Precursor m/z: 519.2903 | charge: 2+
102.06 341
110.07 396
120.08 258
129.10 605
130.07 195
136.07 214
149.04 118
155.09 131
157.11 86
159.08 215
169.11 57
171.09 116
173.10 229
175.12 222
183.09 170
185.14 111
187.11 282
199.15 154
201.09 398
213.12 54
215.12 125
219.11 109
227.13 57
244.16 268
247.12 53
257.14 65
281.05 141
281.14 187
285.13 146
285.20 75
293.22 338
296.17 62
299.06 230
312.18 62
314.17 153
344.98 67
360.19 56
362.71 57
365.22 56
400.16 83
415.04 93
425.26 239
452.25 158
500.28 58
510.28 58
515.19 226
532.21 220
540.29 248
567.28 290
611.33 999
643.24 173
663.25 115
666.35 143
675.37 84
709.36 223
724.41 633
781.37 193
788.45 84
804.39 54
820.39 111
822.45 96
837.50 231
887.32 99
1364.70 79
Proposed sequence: EALIADIHR
Estimated confidence: 99%
PTMs: none
Precursor error: -0.5 ppm
Matched intensity: 31%
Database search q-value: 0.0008
Measured neutral mass: 1036.566 Da
Residues the ladder does not order: E1-A2
Fragment matches: y5 611.33, y6 724.41, H immonium 110.07, a1 102.06, y4 540.29, y3 425.26, y7 837.50, y1 175.12, b3 314.17, y2 312.18, precursor-H2O^2 510.28, y6^2 362.71

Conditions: Protease used: trypsin.